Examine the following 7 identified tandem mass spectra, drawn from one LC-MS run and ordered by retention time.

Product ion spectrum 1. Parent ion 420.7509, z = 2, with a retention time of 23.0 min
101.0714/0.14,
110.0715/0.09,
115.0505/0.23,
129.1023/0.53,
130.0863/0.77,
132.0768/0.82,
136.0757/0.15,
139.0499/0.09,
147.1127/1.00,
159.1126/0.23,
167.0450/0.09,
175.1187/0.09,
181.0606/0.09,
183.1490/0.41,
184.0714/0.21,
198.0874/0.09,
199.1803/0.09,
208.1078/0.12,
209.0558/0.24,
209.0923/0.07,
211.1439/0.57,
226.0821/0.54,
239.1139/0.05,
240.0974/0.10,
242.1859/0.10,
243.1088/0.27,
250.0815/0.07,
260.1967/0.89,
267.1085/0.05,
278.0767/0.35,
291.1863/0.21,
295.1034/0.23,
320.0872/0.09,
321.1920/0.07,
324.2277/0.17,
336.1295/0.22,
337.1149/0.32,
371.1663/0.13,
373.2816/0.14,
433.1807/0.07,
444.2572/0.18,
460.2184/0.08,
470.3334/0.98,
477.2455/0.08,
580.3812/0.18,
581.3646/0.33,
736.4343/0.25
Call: NQQPIIK - 99%
Ion assignments: 147.1127 y1, 260.1967 y2, 373.2816 y3, 470.3334 y4, 243.1088 b2, 371.1663 b3, 129.1023 y1-H2O, 130.0863 y1-NH3, 242.1859 y2-H2O, 581.3646 y5-NH3, 291.1863 y5-NH3^2, 226.0821 b2-NH3, 183.1490 int PI-CO, 211.1439 int PI, 324.2277 int PII, 101.0714 imm(Q)

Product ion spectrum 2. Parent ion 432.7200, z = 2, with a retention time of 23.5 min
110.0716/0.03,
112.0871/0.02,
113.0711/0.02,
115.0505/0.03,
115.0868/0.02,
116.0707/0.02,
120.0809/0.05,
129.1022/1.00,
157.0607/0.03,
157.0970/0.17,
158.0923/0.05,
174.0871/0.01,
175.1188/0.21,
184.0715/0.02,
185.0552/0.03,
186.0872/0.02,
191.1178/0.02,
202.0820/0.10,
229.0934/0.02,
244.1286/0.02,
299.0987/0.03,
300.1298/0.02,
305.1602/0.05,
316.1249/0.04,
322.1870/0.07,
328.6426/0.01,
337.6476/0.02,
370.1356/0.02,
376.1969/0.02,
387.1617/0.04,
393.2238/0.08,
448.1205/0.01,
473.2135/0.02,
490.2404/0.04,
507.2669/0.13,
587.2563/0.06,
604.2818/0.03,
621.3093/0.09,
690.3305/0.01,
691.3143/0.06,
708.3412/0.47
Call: GVSNNAFR - 99%
Ion assignments: 175.1188 y1, 322.1870 y2, 393.2238 y3, 507.2669 y4, 621.3093 y5, 708.3412 y6, 157.0970 b2, 244.1286 b3, 158.0923 y1-NH3, 305.1602 y2-NH3, 376.1969 y3-NH3, 490.2404 y4-NH3, 604.2818 y5-NH3, 691.3143 y6-NH3, 129.1022 a2, 174.0871 int SN-CO, 184.0715 int SN-H2O, 186.0872 int NA, 202.0820 int SN, 229.0934 int NN, 300.1298 int NNA, 316.1249 int SNN, 387.1617 int SNNA, 112.0871 imm(R-NH3), 120.0809 imm(F)

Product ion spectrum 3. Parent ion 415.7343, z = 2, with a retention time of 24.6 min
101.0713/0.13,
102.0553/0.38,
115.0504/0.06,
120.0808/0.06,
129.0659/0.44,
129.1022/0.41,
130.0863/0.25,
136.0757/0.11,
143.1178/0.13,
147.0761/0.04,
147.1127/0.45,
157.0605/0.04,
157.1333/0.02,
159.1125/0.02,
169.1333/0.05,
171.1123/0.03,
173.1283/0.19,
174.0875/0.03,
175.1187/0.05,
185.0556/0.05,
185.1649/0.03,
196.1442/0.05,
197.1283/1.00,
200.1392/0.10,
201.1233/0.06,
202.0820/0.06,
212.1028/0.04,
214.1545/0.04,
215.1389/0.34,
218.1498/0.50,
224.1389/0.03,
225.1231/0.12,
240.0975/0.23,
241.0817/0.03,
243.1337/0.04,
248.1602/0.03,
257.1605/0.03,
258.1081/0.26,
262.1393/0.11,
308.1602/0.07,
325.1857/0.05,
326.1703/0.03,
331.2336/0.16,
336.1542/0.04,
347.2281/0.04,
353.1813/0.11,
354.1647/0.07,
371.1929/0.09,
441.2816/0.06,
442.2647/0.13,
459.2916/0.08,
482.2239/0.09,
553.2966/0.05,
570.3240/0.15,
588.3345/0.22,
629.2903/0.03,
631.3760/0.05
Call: EIEQIAK - 99%
Ion assignments: 147.1127 y1, 218.1498 y2, 331.2336 y3, 459.2916 y4, 588.3345 y5, 243.1337 b2, 129.1022 y1-H2O, 130.0863 y1-NH3, 200.1392 y2-H2O, 201.1233 y2-NH3, 441.2816 y4-H2O, 442.2647 y4-NH3, 570.3240 y5-H2O, 225.1231 b2-H2O, 354.1647 b3-H2O, 482.2239 b4-H2O, 102.0553 a1, 215.1389 a2, 240.0975 int EQ-H2O, 258.1081 int EQ, 353.1813 int IEQ-H2O, 371.1929 int IEQ, 101.0713 imm(Q)

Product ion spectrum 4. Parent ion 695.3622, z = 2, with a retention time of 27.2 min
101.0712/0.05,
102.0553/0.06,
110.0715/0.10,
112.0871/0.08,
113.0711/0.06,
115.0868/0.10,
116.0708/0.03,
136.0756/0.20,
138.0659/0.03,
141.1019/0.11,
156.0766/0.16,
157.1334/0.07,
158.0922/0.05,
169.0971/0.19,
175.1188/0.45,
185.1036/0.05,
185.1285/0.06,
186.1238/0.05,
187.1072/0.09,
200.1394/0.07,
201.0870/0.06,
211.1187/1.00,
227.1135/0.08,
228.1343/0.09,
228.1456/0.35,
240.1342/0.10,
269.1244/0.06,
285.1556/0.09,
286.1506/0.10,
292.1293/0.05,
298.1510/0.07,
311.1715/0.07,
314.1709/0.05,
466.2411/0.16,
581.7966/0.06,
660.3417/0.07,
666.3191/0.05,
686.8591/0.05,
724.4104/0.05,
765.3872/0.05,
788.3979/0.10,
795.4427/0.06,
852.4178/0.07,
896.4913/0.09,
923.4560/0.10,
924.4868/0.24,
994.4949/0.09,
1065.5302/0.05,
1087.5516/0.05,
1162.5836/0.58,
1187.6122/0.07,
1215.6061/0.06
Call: ARPAAASVAEYQR - 90%
Ion assignments: 175.1188 y1, 466.2411 y3, 666.3191 y5, 765.3872 y6, 852.4178 y7, 923.4560 y8, 994.4949 y9, 1065.5302 y10, 1162.5836 y11, 581.7966 y11^2, 228.1456 b2, 724.4104 b8, 795.4427 b9, 924.4868 b10, 1087.5516 b11, 1215.6061 b12, 158.0922 y1-NH3, 286.1506 y2-NH3, 211.1187 b2-NH3, 896.4913 a10, 1187.6122 a12, 141.1019 int PA-CO, 169.0971 int PA, 187.1072 int SV, 201.0870 int AE, 240.1342 int PAA, 292.1293 int YQ, 311.1715 int PAAA, 101.0712 imm(Q), 102.0553 imm(E), 112.0871 imm(R-NH3), 136.0756 imm(Y)

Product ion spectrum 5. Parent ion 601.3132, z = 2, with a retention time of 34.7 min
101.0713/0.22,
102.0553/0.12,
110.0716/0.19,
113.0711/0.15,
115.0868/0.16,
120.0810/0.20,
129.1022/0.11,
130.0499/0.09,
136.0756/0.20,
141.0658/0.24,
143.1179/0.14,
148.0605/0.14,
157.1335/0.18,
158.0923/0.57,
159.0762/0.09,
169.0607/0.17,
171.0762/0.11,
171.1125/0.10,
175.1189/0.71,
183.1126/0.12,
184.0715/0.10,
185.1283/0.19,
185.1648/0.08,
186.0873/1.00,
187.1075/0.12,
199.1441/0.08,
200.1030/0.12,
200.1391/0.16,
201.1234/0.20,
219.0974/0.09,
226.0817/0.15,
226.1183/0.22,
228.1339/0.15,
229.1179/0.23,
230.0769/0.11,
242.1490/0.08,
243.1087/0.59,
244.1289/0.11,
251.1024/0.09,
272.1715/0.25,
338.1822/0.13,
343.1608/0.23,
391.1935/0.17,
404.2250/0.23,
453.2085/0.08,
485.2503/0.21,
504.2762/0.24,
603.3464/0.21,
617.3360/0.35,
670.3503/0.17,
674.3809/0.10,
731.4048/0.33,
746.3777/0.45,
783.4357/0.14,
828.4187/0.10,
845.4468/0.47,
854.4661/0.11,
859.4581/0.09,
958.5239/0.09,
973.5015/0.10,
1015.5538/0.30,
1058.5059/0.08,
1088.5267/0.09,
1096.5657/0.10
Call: LDNLENVSAAR - 99%
Ion assignments: 175.1189 y1, 404.2250 y4, 617.3360 y6, 746.3777 y7, 859.4581 y8, 973.5015 y9, 1088.5267 y10, 229.1179 b2, 343.1608 b3, 158.0923 y1-NH3, 201.1234 a2, 102.0553 imm(E)

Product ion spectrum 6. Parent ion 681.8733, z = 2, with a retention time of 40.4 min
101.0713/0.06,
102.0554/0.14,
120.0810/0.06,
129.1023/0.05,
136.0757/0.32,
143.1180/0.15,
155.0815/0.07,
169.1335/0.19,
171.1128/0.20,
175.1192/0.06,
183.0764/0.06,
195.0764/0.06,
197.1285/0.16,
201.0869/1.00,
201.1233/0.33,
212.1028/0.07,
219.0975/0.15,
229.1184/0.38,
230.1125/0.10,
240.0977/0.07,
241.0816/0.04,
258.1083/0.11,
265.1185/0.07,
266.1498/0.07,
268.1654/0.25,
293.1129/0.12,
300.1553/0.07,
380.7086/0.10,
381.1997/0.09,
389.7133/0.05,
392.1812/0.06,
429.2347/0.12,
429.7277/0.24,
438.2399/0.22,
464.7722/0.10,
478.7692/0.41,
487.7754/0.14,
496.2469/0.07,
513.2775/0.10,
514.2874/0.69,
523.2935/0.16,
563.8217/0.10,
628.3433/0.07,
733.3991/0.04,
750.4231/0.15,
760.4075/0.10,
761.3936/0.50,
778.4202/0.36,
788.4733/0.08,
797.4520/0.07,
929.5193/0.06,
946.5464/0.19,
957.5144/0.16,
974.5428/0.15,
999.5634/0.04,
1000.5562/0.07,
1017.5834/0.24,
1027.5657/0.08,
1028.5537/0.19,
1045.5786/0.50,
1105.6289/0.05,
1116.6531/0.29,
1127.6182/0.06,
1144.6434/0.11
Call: QEVRPPAPVAVEA - 99%
Ion assignments: 219.0975 y2, 1105.6289 y11, 258.1083 b2, 513.2775 b4, 778.4202 b7, 389.7133 b7^2, 438.2399 b8^2, 974.5428 b9, 487.7754 b9^2, 1045.5786 b10, 523.2935 b10^2, 1144.6434 b11, 201.0869 y2-H2O, 300.1553 y3-H2O, 240.0977 b2-H2O, 241.0816 b2-NH3, 496.2469 b4-NH3, 760.4075 b7-H2O, 761.3936 b7-NH3, 380.7086 b7-H2O^2, 381.1997 b7-NH3^2, 429.2347 b8-H2O^2, 429.7277 b8-NH3^2, 957.5144 b9-NH3, 478.7692 b9-H2O^2, 1027.5657 b10-H2O, 1028.5537 b10-NH3, 514.2874 b10-H2O^2, 1127.6182 b11-NH3, 563.8217 b11-H2O^2, 628.3433 b12-H2O^2, 101.0713 a1, 230.1125 a2, 750.4231 a7, 946.5464 a9, 1017.5834 a10, 1116.6531 a11, 143.1180 int VA-CO, 169.1335 int PV-CO, 171.1128 int VA, 197.1285 int PV, 201.1233 int EV-CO, 229.1184 int EV, 266.1498 int PPA, 268.1654 int APV, 102.0554 imm(E)

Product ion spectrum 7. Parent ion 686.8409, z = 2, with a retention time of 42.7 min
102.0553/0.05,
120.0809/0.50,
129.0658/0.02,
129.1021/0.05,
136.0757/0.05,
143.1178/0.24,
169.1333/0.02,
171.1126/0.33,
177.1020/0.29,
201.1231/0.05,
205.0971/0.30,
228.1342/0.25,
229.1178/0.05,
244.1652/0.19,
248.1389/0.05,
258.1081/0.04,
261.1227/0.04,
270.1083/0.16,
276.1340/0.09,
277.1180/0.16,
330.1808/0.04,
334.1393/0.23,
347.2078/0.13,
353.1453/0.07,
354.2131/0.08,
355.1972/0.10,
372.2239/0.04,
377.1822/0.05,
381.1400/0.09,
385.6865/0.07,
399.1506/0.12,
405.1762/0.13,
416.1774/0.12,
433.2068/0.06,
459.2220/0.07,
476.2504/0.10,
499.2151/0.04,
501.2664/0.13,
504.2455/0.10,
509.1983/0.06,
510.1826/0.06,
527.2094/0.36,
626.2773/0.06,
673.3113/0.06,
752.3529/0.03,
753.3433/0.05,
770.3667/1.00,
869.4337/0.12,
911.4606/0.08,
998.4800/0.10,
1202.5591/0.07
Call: VAGFEVPGDEQPK - 99%
Ion assignments: 244.1652 y2, 372.2239 y3, 501.2664 y4, 673.3113 y6, 770.3667 y7, 385.6865 y7^2, 869.4337 y8, 998.4800 y9, 1202.5591 y11, 171.1126 b2, 228.1342 b3, 504.2455 b5, 129.1021 y1-H2O, 354.2131 y3-H2O, 355.1972 y3-NH3, 752.3529 y7-H2O, 753.3433 y7-NH3, 143.1178 a2, 476.2504 a5, 129.0658 int AG, 177.1020 int GF-CO, 201.1231 int EV-CO, 205.0971 int GF, 229.1178 int EV, 258.1081 int EQ, 270.1083 int PGD, 276.1340 int AGF, 277.1180 int FE, 334.1393 int GFE, 399.1506 int PGDE, 405.1762 int AGFE, 433.2068 int GFEV, 527.2094 int PGDEQ, 102.0553 imm(E), 120.0809 imm(F)

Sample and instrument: Sample origin: Synechococcus elongatus PCC 7942 = FACHB-805. The study examines how thylakoid membranes and photosynthetic complexes are formed in the cyanobacterium Synechococcus elongatus PCC 7942. Thylakoid biogenesis was modulated by light: cultures were grown 14 days under growth light or high light, then the high-light culture was moved to low light for 5 days. Thylakoid membrane proteomes were compared across these stages by label-free quantification. The digestion used trypsin. The instrument was Q Exactive.